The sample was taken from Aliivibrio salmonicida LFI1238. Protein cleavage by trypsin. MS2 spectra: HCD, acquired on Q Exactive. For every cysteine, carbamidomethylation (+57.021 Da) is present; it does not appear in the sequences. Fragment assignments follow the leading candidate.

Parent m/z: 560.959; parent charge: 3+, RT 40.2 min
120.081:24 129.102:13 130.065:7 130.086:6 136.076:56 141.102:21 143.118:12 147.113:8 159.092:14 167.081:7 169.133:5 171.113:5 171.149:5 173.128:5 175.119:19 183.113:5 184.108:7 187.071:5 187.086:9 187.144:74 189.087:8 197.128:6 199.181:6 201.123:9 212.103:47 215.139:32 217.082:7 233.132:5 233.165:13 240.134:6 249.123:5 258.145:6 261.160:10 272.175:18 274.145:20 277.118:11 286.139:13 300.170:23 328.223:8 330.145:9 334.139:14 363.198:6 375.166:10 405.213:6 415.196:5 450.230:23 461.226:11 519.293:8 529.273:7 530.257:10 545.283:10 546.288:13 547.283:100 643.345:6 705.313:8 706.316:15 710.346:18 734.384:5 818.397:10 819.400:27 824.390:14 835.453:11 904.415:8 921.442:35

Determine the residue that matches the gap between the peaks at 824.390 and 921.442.
The match is proline (P): gap 97.052, residue mass 97.053.

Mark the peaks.
175.12 = y1 +R, 363.20 = y3 +TS, 450.23 = y4 +S, 547.28 = y5 +P, 274.15 = y5^2+, 710.35 = y6 +Y, 824.39 = y7 +N, 921.44 = y8 +P, 461.23 = y8^2+, 215.14 = b2 +TI, 328.22 = b3 +L, 529.27 = y5-H2O, 530.26 = y5-NH3, 904.42 = y8-NH3, 197.13 = b2-H2O, 643.35 = b6-H2O, 187.14 = a2, 184.11 = int. PN-CO, 187.07 = int. EG, 189.09 = int. ST, 212.10 = int. PN, 233.17 = int. LF-CO, 249.12 = int. FE-CO, 261.16 = int. LF, 277.12 = int. FE, 286.14 = int. EGV, 334.14 = int. FEG, 375.17 = int. PNY, 120.08 = imm. F, 136.08 = imm. Y

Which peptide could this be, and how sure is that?
TILFEGVPNYPSTSR, 99%

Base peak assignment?
Identity of m/z 547.283: y5 - the last 5 residues (PSTSR), charge 1+.

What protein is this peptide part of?
Acetyl-coenzyme A synthetase (acs, B6EN99), residues 327 to 341.